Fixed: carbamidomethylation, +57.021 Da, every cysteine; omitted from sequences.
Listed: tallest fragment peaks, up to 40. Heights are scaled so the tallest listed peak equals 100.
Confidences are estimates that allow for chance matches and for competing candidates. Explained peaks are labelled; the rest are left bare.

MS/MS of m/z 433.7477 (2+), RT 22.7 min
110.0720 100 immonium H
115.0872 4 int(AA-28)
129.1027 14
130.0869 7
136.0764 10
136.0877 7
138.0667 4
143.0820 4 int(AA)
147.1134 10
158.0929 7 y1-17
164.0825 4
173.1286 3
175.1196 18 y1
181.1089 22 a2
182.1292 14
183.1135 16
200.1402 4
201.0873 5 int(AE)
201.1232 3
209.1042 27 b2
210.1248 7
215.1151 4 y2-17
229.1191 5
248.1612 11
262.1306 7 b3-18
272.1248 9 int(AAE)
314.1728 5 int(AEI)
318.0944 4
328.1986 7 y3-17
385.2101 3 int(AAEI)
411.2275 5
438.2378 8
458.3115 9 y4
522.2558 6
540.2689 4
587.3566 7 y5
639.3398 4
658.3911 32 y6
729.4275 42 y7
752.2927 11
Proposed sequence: HAAEILGR
Conf.: very strong, 99%
Modified residues: none
Error: +4.4 ppm
Share of listed intensity explained: 66%
Neutral mass: 865.481 Da

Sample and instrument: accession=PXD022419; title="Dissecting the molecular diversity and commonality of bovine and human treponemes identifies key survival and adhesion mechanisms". Proteins were subjected to digestion with trypsin. Instrument for these spectra: Q Exactive.